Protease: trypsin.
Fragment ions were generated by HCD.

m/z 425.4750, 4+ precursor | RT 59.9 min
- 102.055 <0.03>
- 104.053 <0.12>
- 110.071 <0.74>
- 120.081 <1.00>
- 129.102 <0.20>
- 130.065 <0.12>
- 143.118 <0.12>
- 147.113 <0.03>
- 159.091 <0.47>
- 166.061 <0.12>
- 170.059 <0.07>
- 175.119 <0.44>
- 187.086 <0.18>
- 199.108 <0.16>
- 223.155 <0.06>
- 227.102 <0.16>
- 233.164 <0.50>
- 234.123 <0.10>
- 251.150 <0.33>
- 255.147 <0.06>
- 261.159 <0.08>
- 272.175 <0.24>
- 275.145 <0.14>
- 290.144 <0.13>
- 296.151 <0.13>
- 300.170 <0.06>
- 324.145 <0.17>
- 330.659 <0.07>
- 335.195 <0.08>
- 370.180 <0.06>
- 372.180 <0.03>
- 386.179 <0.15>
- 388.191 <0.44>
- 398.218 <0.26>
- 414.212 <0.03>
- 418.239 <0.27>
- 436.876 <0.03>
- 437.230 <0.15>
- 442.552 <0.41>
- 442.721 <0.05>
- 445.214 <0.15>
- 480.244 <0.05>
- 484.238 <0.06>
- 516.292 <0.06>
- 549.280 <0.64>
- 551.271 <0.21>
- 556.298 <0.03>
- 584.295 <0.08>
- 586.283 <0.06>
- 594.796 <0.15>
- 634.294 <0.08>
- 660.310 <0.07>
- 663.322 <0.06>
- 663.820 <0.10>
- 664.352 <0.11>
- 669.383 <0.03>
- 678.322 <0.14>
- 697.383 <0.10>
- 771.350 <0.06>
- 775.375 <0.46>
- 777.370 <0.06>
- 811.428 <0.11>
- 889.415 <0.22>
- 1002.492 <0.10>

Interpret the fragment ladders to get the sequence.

The precursor ion (m/z 425.4750, charge 4+) has a neutral mass of 1697.871 Da.

y ladder, read from the C-terminal end, beginning with water plus a proton (19.018):
y1 175.119: +156.101 = R
y2 290.144: +115.025 = D
y3 418.239: +128.095 = K
y4 549.280: +131.041 = M
y5 678.322: +129.042 = E
y6 775.375: +97.053 = P
y7 889.415: +114.040 = N
y8 1002.492: +113.077 = L/I
The last y ion falls 696.39 short of MH+, which corresponds to residues left unassigned

Take a proton (1.007) as the start and read the b series from the N-terminus:
b2 261.159: +260.152 = a gap, perhaps F + L/I
b 697.383: +436.224 = residues left unassigned

Combined: [gap 260.152][gap 436.224]LNPEMKDR. These steps give only the mass of each gap. Leu and Ile weigh the same, so both are written L.

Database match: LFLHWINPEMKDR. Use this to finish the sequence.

260.152 = LF (calculated 260.152)
436.224 = LHW (calculated 436.222)
Its calculated mass is 1697.871 Da, and the precursor gives 1697.871.

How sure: almost certain, 99%
Fragment matches: 102.055 is Imm-E; 104.053 is Imm-M; 110.071 is Imm-H; 120.081 is Imm-F; 159.091 is Imm-W; 175.119 is y1; 199.108 is int PE-CO; 223.155 is int LH-CO; 227.102 is int PE; 233.164 is a2; 251.150 is int LH; 261.159 is b2; 272.175 is int WI-CO; 275.145 is y4^2; 290.144 is y2; 296.151 is int HW-CO; 300.170 is int WI; 324.145 is int HW; 330.659 is y5-H2O^2; 388.191 is y6^2; 398.218 is int FLH; 414.212 is int WIN; 418.239 is y3; 437.230 is int LHW; 442.552 is y10^3; 445.214 is y7^2; 480.244 is y11^3; 549.280 is y4; 551.271 is int HWIN; 584.295 is int FLHW; 586.283 is y9-NH3^2; 594.796 is y9^2; 660.310 is y5-H2O; 663.322 is y10^2; 669.383 is a5; 678.322 is y5; 697.383 is b5; 775.375 is y6; 889.415 is y7; 1002.492 is y8